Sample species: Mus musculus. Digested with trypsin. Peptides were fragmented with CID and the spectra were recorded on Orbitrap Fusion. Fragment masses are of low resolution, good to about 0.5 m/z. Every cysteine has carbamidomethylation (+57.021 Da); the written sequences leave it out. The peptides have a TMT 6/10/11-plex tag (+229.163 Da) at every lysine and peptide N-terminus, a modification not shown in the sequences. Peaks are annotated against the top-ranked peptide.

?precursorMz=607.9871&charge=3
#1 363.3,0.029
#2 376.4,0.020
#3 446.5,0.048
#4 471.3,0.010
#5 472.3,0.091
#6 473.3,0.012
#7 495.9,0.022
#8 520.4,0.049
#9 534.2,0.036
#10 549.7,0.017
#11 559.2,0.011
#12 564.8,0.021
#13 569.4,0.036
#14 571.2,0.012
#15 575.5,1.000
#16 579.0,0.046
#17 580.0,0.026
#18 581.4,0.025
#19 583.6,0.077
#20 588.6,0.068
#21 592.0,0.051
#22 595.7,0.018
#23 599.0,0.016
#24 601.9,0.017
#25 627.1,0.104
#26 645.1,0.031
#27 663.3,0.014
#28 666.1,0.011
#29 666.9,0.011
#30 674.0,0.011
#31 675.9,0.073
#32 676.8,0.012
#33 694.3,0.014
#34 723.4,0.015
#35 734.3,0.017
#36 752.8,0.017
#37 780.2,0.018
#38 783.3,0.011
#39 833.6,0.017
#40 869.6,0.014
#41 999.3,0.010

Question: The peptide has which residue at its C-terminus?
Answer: R (arginine).

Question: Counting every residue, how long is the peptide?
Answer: The peptide is 13 residues long.

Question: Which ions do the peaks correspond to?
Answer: {"363.3": "b4++", "446.5": "b6-H3PO4++", "472.3": "b2", "473.3": "b2 iso1", "495.9": "b7-H3PO4++", "534.2": "y4", "569.4": "b3", "575.5": "parent-H3PO4+++", "627.1": "y11-H3PO4++ or y10++", "675.9": "y11++"}

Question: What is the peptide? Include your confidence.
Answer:
- LEPRPS(+79.97)VAEVPYR (99%)